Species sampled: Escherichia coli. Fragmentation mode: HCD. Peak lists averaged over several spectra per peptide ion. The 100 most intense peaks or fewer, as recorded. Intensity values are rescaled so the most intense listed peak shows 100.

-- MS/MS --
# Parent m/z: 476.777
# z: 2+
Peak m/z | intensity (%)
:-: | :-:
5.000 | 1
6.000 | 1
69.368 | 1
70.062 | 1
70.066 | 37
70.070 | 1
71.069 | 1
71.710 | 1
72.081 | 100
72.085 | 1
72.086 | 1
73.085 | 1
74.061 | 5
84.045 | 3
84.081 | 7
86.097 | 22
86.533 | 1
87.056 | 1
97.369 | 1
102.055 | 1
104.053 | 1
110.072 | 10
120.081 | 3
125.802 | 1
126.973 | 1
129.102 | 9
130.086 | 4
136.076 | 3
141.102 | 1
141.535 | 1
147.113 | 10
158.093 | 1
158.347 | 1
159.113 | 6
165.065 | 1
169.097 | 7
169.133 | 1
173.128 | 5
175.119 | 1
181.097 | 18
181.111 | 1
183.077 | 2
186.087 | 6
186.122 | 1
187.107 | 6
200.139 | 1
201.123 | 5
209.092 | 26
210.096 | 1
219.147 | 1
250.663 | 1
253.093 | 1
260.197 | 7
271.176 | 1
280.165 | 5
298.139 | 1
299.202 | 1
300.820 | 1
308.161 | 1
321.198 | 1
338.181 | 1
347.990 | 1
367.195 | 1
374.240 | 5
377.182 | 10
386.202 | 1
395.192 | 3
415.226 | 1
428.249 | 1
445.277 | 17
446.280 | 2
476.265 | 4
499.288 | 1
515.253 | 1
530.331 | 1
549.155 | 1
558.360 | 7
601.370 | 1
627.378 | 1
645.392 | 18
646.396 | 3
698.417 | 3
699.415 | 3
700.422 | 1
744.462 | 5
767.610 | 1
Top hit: Q[Gln->pyro-Glu]PVSLANLK (99%)
Calculated monoisotopic mass: 951.5389 Da
Intensity explained: 85%
Cleavages seen: 7 of 8
Protein match: Tryptophanase (tnaA, P0A853)
Location: 203-211
Organism: Escherichia coli
Stretches of unproven order: Q1-P2
Peak identities: immonium P = 70.066; immonium P iso1 = 71.069; immonium V = 72.081; immonium V iso1 = 73.085; a(1) = 84.045; immonium K-NH3 = 84.081; immonium L/I = 86.097; immonium N = 87.056; y(1)-H2O = 129.102; y(1)-NH3 = 130.086; y(1) = 147.113; int(AN-CO) = 158.093; int(VS-CO) = 159.113; int(VS-H2O) = 169.097; int(SL-CO) = 173.128; a(2) = 181.097; int(AN) = 186.087; int(VS) = 187.107; int(SL) = 201.123; b(2) = 209.092; b(2) iso1 = 210.096; y(2) = 260.197; a(3) = 280.165; b(3) = 308.161; a(4) = 367.195; y(3) = 374.240; b(4)-H2O = 377.182; int(SLAN) = 386.202; b(4) = 395.192; y(4)-NH3 = 428.249; y(4) = 445.277; y(4) iso1 = 446.280; y(5) = 558.360; y(6)-H2O = 627.378; y(6) = 645.392; y(6) iso1 = 646.396; y(7) = 744.462